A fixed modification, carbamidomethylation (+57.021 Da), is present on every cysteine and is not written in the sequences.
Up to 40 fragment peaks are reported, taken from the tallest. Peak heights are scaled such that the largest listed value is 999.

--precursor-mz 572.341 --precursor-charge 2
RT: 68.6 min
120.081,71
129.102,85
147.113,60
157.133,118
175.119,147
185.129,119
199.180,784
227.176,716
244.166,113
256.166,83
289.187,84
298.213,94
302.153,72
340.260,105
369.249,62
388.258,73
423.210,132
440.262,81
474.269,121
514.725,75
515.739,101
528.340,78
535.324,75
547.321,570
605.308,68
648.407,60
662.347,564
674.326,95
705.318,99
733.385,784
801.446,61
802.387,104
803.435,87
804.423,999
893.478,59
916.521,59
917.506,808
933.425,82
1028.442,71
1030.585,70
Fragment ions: y1 +R = 175.119, y5 = 547.321, y6 +N[Deamidated] = 662.347, y7 +A = 733.385, y8 +A = 804.423, y9 +I = 917.506, y10 +L = 1030.585, b2 +IL = 227.176, b3 +I = 340.260, a2 = 199.180, internal IA-CO = 157.133, internal IA = 185.129, internal IAA = 256.166, internal LIA = 298.213, internal LIAA = 369.249
Peptide candidates:
* ILIAAN[Deamidated]GTLTR - secure
PTMs: deamidation on N6 | Formula: C50H90N14O16 | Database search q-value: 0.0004

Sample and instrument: The analysed material came from Mycobacterium tuberculosis H37Rv. The digestion used trypsin. Spectrometer: Orbitrap Eclipse.